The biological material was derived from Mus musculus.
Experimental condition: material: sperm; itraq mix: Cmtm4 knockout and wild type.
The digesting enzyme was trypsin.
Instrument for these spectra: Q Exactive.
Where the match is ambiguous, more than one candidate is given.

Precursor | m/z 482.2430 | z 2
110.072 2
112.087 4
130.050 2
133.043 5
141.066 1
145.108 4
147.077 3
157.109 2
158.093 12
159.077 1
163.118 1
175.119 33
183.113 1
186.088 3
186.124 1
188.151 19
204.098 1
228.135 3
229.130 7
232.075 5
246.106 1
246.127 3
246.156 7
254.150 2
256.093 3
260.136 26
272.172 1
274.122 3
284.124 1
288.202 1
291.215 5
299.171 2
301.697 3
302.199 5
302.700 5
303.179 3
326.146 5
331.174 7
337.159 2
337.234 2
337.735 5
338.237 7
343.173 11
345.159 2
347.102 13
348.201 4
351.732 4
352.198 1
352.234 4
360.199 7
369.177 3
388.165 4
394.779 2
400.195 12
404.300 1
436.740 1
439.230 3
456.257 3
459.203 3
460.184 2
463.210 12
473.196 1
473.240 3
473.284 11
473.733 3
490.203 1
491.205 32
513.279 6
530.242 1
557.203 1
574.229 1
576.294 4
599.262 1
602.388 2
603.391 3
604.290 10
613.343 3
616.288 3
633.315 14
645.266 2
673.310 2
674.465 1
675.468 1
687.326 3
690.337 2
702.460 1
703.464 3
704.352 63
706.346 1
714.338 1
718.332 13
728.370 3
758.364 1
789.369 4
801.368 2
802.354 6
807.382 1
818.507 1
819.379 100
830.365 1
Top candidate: [iTRAQ4plex]-DAC[Carbamidomethyl]LNAR
Reliability: 0.99
Alternative assignments: nothing close
Calculated monoisotopic mass: 962.4725 Da; Mass error: -1.1 ppm; Share of listed intensity explained: 55%; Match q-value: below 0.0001; Protein match: Sarcoplasmic/endoplasmic reticulum calcium ATPase 2 (Atp2a2, O55143); Precursor neutral mass: 962.471 Da
Fragment matches: 112.087 imm. R-NH3; 133.043 imm. C(cam); 145.108 cleaved tag; 157.109 y1-H2O; 158.093 y1-NH3; 175.119 y1; 186.088 int. NA; 228.135 int. LN; 229.130 y2-NH3; 232.075 int. AC[Carbamidomethyl]; 246.127 int. C[Carbamidomethyl]L-CO; 246.156 y2; 260.136 b1; 274.122 int. C[Carbamidomethyl]L; 299.171 int. LNA; 303.179 a2; 331.174 b2; 343.173 y3-NH3; 345.159 int. AC[Carbamidomethyl]L; 360.199 y3; 388.165 int. C[Carbamidomethyl]LN; 456.257 y4-NH3; 459.203 int. AC[Carbamidomethyl]LN; 463.210 a3; 473.196 b3-H2O; 473.240 p-H2O++; 473.284 y4; 473.733 p-NH3++; 491.205 b3; 576.294 a4; 604.290 b4; 616.288 y5-NH3; 633.315 y5; 687.326 y6-NH3; 690.337 a5; 704.352 y6; 718.332 b5; 789.369 b6